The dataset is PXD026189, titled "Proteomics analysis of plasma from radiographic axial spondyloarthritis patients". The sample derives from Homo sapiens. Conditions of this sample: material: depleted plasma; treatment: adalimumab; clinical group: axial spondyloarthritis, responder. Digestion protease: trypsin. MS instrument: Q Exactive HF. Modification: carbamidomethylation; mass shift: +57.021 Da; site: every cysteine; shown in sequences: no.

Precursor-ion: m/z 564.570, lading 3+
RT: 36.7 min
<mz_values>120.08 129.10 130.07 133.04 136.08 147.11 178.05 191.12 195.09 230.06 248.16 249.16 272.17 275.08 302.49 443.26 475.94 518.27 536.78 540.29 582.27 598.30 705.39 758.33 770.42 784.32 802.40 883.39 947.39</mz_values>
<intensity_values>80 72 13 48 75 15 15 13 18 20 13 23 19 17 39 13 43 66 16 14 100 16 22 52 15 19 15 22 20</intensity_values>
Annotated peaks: 582.27 = y(4), 784.32 = y(6) +SD, 947.39 = y(7) +Y, 275.08 = b(2) +CN, 518.27 = y(4)-CH4SO, 883.39 = y(7)-CH4SO, 133.04 = a(1), 136.08 = imm(Y)
Peptide call: CNYLGHYSDPM(ox)YR 40%; alternatively another sequence or form 60%
Precursor neutral mass: 1690.688 Da